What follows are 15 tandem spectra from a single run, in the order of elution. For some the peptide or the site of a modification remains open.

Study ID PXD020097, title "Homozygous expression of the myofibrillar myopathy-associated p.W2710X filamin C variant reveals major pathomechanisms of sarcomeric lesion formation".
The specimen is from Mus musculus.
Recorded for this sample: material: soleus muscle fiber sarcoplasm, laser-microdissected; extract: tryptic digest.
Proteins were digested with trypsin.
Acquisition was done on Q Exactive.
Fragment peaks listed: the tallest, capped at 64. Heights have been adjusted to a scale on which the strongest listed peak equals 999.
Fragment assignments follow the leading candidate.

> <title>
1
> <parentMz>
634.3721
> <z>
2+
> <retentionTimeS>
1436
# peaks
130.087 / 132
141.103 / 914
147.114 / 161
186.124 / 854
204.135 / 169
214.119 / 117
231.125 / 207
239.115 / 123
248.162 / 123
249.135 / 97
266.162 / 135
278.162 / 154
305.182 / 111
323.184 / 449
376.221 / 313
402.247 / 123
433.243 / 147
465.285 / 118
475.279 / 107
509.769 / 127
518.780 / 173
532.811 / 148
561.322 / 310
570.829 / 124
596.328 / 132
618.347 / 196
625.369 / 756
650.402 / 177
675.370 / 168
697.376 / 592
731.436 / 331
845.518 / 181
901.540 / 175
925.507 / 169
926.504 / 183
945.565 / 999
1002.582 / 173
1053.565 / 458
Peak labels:
130.087: y1-NH3
147.114: y1
186.124: b1
239.115: HT internal
248.162: y2
323.184: b2
376.221: y4
465.285: HTLI internal
475.279: b8^2
532.811: y10-H2O^2
561.322: b10^2
618.347: y6
625.369: p-H2O^2
650.402: b5
731.436: y7
945.565: y9
1002.582: b9-H2O
Putative peptide: [Carbamidomethyl]-KHTLIIEGATK
Estimated probability: 60%
Alternatives: K[Carbamidomethyl]HTLIIEGATK, probability 25%; anything else, probability 15%
Localization is not certain.

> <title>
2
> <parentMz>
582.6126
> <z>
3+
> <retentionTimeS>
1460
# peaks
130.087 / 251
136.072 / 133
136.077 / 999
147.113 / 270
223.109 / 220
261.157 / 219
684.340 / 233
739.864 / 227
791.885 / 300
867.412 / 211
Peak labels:
130.087: y1-NH3
136.077: imm. Y
147.113: y1
223.109: a2
684.340: y10^2
739.864: y11-NH3^2
791.885: y12^2
867.412: y6
Putative peptide: YSQKEDKYEEE[Carbamidomethyl]IK
Estimated probability: 10%
Alternatives: YSQKEDKYE[Carbamidomethyl]EEIK, probability 10%; YSQKEDKYEE[Carbamidomethyl]EIK, probability 10%; anything else, probability 70%
Localization is not certain.

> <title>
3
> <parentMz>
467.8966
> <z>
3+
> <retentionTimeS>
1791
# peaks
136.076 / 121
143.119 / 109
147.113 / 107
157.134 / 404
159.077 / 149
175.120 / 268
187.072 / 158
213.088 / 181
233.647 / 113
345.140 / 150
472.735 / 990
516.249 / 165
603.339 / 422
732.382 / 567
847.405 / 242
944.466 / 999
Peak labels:
157.134: a2
159.077: AS internal
175.120: y1
187.072: AD internal
213.088: PD internal
345.140: ADAS internal
472.735: y7^2
516.249: y8^2
603.339: y4
732.382: y5
847.405: y6
944.466: y7
Putative peptide: IADASPDEGWK[Carbamidomethyl]R
Estimated probability: 70%
Alternatives: anything else, probability 30%

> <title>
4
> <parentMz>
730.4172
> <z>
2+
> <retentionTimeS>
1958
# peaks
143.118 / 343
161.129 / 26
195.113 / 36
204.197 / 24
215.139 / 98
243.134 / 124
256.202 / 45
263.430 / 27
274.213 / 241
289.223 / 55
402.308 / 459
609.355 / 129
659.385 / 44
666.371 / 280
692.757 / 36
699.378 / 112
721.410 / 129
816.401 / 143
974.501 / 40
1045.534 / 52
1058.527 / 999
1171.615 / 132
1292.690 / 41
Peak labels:
143.118: y1-H2O
161.129: y1
215.139: a2
243.134: b2
289.223: y2
402.308: y3
609.355: y10^2
699.378: b6
721.410: p-H2O^2
1058.527: b9
1171.615: b10
Putative peptide: LEAQTRPFDLKK[Methyl]
Estimated probability: 40%
Alternatives: anything else, probability 60%

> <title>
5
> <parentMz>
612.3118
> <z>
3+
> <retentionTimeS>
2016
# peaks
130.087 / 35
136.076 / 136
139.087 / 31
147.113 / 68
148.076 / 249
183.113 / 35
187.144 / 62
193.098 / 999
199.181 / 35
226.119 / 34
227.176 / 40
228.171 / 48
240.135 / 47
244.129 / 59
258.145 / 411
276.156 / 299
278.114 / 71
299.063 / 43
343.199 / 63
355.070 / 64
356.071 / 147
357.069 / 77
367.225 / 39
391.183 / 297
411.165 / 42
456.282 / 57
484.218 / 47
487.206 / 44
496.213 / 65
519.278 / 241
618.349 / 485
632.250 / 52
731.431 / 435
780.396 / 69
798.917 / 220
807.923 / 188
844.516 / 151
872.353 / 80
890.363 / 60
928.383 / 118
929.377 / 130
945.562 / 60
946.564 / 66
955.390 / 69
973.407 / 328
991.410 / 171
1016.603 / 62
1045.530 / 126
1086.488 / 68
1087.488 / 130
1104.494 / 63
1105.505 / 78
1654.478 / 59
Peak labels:
130.087: y1-NH3
136.076: imm. Y
147.113: y1
193.098: a1
199.181: LI-CO internal
227.176: LI internal
228.171: VK internal
244.129: KD internal
258.145: y2-H2O
276.156: y2
278.114: b2
343.199: VKD internal
391.183: y3
411.165: GTDH internal
456.282: IVKD internal
487.206: b9-H2O^2
496.213: b9^2
519.278: y4
618.349: y5
731.431: y6
780.396: b14^2
798.917: y15-H2O^2
807.923: y15^2
844.516: y7
872.353: b8-H2O
890.363: b8
945.562: y8
946.564: y8 13C
973.407: b9-H2O
991.410: b9
1016.603: y9
1086.488: b10-H2O
1104.494: b10
1105.505: b10 13C
Putative peptide: [Carbamidomethyl]-YGTDHTSATLIVKDEK
Estimated probability: 85%
Alternatives: anything else, probability 15%
Monoisotopic mass: 1833.9109 Da; Protein match: Titin (Ttn, A2ASS6); Taxon: Mus musculus; Stretches of unproven order: T3-S7

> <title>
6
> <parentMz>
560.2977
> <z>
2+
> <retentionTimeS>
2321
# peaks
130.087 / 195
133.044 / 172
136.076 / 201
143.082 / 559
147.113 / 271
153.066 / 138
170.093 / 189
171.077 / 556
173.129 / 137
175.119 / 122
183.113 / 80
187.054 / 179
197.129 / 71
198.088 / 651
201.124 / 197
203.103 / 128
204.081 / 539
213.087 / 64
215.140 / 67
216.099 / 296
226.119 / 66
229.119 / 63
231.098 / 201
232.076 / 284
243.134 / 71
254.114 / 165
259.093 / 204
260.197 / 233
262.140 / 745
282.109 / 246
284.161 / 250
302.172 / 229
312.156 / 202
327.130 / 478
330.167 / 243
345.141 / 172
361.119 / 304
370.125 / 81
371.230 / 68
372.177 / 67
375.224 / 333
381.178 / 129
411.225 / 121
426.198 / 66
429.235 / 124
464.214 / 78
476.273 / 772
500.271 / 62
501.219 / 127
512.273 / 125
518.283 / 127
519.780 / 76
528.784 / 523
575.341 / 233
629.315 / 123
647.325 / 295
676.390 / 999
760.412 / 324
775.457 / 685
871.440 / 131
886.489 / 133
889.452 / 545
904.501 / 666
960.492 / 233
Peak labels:
130.087: y1-NH3
147.113: y1
173.129: VT-CO internal
183.113: VT-H2O internal
197.129: TI-H2O internal
198.088: b2-H2O
201.124: VT internal
203.103: TE-CO internal
213.087: TE-H2O internal
215.140: TI internal
216.099: b2
229.119: EV internal
231.098: TE internal
262.140: y2
284.161: TVT-H2O internal
302.172: TVT internal
312.156: TEV-H2O internal
327.130: b3-H2O
330.167: TEV internal
345.141: b3
375.224: y3
426.198: b4-H2O
429.235: EVTV internal
476.273: y4
575.341: y5
676.390: y6
775.457: y7
886.489: y8-H2O
904.501: y8
Putative peptide: [Carbamidomethyl]-GTEVTVTIDK
Estimated probability: 65%
Alternatives: anything else, probability 35%

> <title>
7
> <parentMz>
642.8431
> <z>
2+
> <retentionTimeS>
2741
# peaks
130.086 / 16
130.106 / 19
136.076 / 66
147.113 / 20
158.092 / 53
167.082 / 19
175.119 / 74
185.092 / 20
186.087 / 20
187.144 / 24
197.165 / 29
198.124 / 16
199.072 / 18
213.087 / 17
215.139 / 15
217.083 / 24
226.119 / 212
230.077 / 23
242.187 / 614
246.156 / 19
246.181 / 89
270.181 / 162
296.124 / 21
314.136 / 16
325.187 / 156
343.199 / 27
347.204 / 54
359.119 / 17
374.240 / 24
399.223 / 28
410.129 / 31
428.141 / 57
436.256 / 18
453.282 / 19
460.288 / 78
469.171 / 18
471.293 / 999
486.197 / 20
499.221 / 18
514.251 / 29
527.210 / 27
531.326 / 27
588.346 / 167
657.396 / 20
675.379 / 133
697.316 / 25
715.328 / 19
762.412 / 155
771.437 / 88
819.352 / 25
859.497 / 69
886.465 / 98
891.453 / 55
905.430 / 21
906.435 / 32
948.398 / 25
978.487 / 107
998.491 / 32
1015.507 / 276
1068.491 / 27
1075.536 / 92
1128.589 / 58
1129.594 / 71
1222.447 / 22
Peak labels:
130.086: y1-NH3
147.113: y1
198.124: PQ-CO internal
226.119: PQ internal
230.077: DN internal
242.187: a2
246.181: y2
270.181: b2
325.187: VPQ internal
359.119: EDN internal
374.240: y3
399.223: b3
453.282: y4-H2O
471.293: y4
514.251: b4
657.396: y6
697.316: b6-H2O
715.328: b6
771.437: y7
886.465: y8
1015.507: y9
1128.589: y10
1129.594: y10 13C
Putative peptide: [Carbamidomethyl]-VLEDNSVPQVK
Estimated probability: 90%
Monoisotopic mass: 1283.6721 Da; Protein match: Pyruvate dehydrogenase E1 component subunit beta, mitochondrial (Pdhb, Q9D051); Taxon: Mus musculus; Stretches of unproven order: none

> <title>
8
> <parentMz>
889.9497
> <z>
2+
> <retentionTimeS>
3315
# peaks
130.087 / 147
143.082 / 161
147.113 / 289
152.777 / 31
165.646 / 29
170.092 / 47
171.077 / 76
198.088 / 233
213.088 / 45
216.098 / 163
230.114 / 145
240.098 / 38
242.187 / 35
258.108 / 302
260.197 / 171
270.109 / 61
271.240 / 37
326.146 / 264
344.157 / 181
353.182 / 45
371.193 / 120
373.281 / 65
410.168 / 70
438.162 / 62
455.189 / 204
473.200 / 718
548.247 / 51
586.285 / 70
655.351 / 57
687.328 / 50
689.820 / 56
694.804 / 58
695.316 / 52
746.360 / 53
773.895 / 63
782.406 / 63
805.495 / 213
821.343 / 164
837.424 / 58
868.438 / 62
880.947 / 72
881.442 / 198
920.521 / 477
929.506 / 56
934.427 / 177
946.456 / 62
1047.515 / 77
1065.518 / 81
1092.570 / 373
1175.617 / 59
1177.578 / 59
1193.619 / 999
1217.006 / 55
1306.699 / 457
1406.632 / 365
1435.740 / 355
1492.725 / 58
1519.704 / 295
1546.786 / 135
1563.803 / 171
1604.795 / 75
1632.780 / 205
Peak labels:
130.087: y1-NH3
147.113: y1
198.088: b2-H2O
216.098: b2
230.114: TQ internal
240.098: QE-H2O internal
242.187: y2-H2O
258.108: QE internal
260.197: y2
326.146: b3-H2O
344.157: b3
353.182: QEI-H2O internal
371.193: QEI internal
373.281: y3
455.189: b4-H2O
473.200: b4
548.247: DRFE internal
586.285: b5
687.328: b6
694.804: b12-H2O^2
773.895: y13-NH3^2
782.406: y13^2
805.495: y6
880.947: p-H2O^2
881.442: p-NH3^2
920.521: y7
1092.570: y9
1175.617: y10-H2O
1193.619: y10
1306.699: y11
1406.632: b12
1435.740: y12
1519.704: b13
1546.786: y13-NH3
1563.803: y13
1604.795: a14
1632.780: b14
Putative peptide: [Carbamidomethyl]-GTQEITGDDRFELIK
Estimated probability: 70%
Alternatives: anything else, probability 30%

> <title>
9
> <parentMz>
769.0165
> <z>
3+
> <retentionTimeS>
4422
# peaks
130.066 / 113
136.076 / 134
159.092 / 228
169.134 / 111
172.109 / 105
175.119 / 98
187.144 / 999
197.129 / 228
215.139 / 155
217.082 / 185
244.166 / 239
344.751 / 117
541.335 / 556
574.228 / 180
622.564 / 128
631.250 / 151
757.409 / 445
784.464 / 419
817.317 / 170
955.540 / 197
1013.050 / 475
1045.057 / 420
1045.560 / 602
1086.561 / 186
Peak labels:
159.092: imm. W
244.166: y2
541.335: y5
574.228: b4
631.250: b5
757.409: y7
817.317: b7
1086.561: y10
Putative peptide: [Carbamidomethyl]-C[Carbamidomethyl]ENLGGESEWSEISEPVTPK
Estimated probability: 30%
Alternatives: C[Carbamidomethyl]E[Carbamidomethyl]NLGGESEWSEISEPVTPK, probability 5%; anything else, probability 65%
Localization is not certain.

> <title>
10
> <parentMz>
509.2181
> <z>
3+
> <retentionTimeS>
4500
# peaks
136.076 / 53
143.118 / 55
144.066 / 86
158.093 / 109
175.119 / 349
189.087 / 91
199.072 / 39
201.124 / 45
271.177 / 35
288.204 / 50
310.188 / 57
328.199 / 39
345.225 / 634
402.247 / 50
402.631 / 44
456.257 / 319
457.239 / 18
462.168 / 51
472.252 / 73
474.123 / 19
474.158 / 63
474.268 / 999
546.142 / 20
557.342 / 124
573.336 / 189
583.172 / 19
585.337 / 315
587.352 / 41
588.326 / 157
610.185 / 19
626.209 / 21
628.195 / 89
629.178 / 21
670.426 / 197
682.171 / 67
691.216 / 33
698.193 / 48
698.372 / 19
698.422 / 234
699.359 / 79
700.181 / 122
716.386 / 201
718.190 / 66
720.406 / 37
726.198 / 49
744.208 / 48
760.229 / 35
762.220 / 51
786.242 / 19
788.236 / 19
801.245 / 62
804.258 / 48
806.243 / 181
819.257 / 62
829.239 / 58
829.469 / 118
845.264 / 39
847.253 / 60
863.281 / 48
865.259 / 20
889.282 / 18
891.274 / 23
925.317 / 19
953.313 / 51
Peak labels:
136.076: imm. Y
158.093: y1-NH3
175.119: y1
189.087: a2
199.072: b2-H2O
271.177: y2-NH3
288.204: y2
328.199: y3-NH3
345.225: y3
456.257: y4-H2O
457.239: y4-NH3
474.268: y4
573.336: y5
691.216: b6
720.406: y6
788.236: b7-H2O
806.243: b7
925.317: a8
953.313: b8
Putative peptide: DTGTYEDFVEGLR with an aluminium ion in place of three protons (+23.958 Da); the site is not settled
Estimated probability: 90%
Protein match: Myosin light chain 3 (Myl3, P09542); Taxon: Mus musculus

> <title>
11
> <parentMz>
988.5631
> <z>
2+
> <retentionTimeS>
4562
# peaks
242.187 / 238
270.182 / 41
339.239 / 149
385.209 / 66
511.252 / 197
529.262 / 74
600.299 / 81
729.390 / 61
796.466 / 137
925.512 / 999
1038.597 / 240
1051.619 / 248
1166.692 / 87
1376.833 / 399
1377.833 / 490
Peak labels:
242.187: a2
270.182: b2
339.239: PIK internal
385.209: b3
511.252: b5-H2O
529.262: b5
600.299: b6
729.390: y7
796.466: y16^2
925.512: y9
1038.597: y10
1051.619: b10
1166.692: y11
1376.833: y13
1377.833: y13 13C
Putative peptide: [Carbamidomethyl]-VLDSGAPIKIPVGPETLGR
Estimated probability: 40%
Alternatives: anything else, probability 60%

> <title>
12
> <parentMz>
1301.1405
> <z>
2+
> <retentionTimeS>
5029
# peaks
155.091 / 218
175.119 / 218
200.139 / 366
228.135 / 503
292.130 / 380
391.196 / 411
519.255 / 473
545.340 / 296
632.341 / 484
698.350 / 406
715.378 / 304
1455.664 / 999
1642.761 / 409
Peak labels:
175.119: y1
200.139: a2
228.135: b2
292.130: YQ internal
391.196: b3
519.255: b4
545.340: y5
632.341: b5
715.378: b6-H2O
1455.664: y13
Putative peptide: [Carbamidomethyl]-GLYQLTINSVTTDDDAEYTVVAR
Estimated probability: 40%
Alternatives: anything else, probability 60%

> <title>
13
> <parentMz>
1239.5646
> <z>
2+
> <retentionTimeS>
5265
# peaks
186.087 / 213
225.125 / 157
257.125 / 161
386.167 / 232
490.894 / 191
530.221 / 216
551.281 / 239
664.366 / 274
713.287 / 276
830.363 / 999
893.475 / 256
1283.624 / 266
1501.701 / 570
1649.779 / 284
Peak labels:
186.087: b2
257.125: b3
386.167: b4
530.221: b6
551.281: y4
664.366: y5
713.287: b8-H2O
830.363: b9
893.475: y7
1283.624: y10
1501.701: y12
Putative peptide: [Carbamidomethyl]-AGAEGSSNVFSMFDQTQIQEFK
Estimated probability: 40%
Alternatives: anything else, probability 60%

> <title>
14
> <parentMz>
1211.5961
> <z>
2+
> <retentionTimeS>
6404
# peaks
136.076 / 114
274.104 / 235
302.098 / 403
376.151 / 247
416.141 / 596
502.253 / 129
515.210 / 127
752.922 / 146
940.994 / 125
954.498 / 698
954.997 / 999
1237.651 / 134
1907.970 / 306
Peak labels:
136.076: imm. Y
274.104: a2
302.098: b2
416.141: b3
515.210: b4
954.498: y17^2
954.997: y17^2 13C
1237.651: y11
1907.970: y17
Putative peptide: [Carbamidomethyl]-DENVPPTVEFGPEYFDGLVIK
Estimated probability: 35%
Alternatives: anything else, probability 65%

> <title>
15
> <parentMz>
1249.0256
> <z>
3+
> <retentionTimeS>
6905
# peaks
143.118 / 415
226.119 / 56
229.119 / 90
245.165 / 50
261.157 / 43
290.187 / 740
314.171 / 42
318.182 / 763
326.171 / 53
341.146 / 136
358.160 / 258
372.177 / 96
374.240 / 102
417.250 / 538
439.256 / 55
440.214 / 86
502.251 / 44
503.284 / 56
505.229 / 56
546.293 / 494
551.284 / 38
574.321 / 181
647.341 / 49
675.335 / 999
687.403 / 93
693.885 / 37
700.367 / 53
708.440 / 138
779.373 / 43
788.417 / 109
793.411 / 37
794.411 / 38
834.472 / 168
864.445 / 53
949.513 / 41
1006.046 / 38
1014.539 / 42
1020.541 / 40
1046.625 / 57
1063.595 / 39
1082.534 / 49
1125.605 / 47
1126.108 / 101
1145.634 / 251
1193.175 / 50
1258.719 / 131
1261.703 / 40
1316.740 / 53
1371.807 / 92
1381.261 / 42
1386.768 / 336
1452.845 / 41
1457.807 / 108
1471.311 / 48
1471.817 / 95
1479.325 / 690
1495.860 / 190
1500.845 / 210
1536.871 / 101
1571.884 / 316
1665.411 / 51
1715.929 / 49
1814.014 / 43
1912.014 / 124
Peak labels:
143.118: a1
226.119: PQ internal
229.119: VE internal
261.157: y2
290.187: a2
314.171: LEA internal
318.182: b2
326.171: PVE internal
341.146: PQD internal
358.160: VEE internal
372.177: EEI internal
374.240: y3
417.250: b3
439.256: EIPV internal
440.214: PGADV internal
503.284: y4
505.229: FVEE internal
546.293: b4
551.284: PPQDI internal
574.321: y5
647.341: a5
675.335: b5
687.403: y6
693.885: y13^2
708.440: PVEIIR internal
788.417: b6
834.472: y7
1046.625: y9
1125.605: y21^2
1126.108: y21^2 13C
1316.740: y24^2
1381.261: y25^2
1386.768: y13
1457.807: y14
1479.325: y27^2
1495.860: b12
Putative peptide: [Carbamidomethyl]-LFVEEIPVEIIRPPQDILEAPGADVIFLAELNK
Estimated probability: 75%
Alternatives: anything else, probability 25%